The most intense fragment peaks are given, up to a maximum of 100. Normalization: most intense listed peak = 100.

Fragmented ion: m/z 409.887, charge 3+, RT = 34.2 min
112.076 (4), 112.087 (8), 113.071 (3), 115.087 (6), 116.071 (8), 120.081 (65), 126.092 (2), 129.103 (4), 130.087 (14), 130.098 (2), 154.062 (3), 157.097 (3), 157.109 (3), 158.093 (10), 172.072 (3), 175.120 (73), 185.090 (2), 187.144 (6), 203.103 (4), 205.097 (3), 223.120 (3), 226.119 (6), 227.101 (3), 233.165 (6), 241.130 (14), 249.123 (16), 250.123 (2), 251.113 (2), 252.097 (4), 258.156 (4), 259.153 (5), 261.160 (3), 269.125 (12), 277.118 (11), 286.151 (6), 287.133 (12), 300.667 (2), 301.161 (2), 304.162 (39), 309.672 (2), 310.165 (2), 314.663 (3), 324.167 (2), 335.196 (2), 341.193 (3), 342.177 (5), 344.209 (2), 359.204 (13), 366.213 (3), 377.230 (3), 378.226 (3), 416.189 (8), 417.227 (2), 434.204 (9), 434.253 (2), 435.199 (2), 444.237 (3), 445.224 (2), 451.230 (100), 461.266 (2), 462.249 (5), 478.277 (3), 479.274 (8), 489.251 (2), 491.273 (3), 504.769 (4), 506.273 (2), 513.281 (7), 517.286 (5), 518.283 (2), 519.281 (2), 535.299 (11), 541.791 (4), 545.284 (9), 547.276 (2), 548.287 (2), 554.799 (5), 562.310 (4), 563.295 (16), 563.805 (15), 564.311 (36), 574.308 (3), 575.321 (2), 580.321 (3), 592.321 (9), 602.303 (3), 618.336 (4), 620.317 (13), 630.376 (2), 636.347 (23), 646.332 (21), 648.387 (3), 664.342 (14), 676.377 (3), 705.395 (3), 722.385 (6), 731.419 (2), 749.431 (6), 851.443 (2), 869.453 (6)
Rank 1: TTRFGTLFER (prob. 99%)
Modified residues: none
Calculated monoisotopic mass: 1226.6408 Da
Backbone bonds with an ion: 9 of 9
Neutral mass: 1226.639 Da
Fragment matches: 112.087: imm(R-NH3), 120.081: imm(F), 157.109: y1-H2O, 158.093: y1-NH3, 175.120: y1, 185.090: b2-H2O, 203.103: b2, 205.097: FG internal, 226.119: y3(2+), 233.165: LF-CO internal, 249.123: FE-CO internal, 258.156: TR internal, 261.160: LF internal, 277.118: FE internal, 286.151: y2-H2O, 287.133: y2-NH3, 304.162: y2, 341.193: b3-H2O, 342.177: b3-NH3, 359.204: b3, 434.204: y3-NH3, 451.230: y3, 462.249: TRFG internal, 478.277: a4, 489.251: b4-NH3, 504.769: y8-NH3(2+), 506.273: b4, 513.281: y8(2+), 535.299: a5, 545.284: b5-H2O, 554.799: y9-H2O(2+), 563.295: b5, 563.805: y9(2+), 564.311: y4, 636.347: a6, 646.332: b6-H2O, 664.342: b6, 722.385: y6, 851.443: y7-H2O, 869.453: y7

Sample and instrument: The sample: run type: standard. MS/MS fragmentation: HCD. Origin: chemical peptide synthesis.